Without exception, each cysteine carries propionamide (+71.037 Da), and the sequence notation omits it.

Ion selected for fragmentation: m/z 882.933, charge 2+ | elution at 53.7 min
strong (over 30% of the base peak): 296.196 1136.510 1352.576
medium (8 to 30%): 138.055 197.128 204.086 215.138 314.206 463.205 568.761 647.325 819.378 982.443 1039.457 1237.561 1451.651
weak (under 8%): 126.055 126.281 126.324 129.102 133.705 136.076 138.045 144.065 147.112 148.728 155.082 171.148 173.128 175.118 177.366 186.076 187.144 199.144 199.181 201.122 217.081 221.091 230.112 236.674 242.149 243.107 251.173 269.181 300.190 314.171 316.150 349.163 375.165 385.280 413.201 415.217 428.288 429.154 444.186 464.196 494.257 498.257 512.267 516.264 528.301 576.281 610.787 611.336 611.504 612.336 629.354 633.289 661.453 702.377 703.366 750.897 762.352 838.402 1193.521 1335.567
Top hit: LTVVDTPGYGDAINCR
Assignment confidence: 99%
Modified residues: only the fixed ones
Molecular formula: C75H121N21O26S
Monoisotopic mass: 1763.8512 Da
Backbone bonds with an ion: 13 of 15
Organism: Homo sapiens
Neutral mass: 1763.851 Da
Peaks accounted for: 175.118 y1 | 349.163 y2 | 463.205 y3 | 647.325 y5 | 762.352 y6 | 819.378 y7 | 982.443 y8 | 1039.457 y9 | 1136.510 y10 | 568.761 y10++ | 1237.561 y11 | 1352.576 y12 | 1451.651 y13 | 215.138 b2 | 314.206 b3 | 528.301 b5 | 629.354 b6 | 1335.567 y12-NH3 | 197.128 b2-H2O | 296.196 b3-H2O | 611.336 b6-H2O | 187.144 a2 | 155.082 PG internal | 171.148 VV-CO internal | 173.128 TV-CO internal | 199.144 VV internal | 201.122 TV internal | 217.081 DT internal | 221.091 GY internal | 300.190 TVV internal | 314.171 VVD internal | 316.150 VDT internal | 375.165 PGYG internal | 413.201 VDTP internal | 415.217 TVVD internal | 136.076 imm. Y

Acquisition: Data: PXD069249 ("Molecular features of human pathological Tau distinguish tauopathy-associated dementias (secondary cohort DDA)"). The material is from Homo sapiens. Sample details: material: brain tissue, Brodmann area 39; extract: sarkosyl-insoluble fraction; clinical group: Pick's disease. Proteins were digested with trypsin. Fragment spectra were generated by HCD and measured on Q Exactive HF.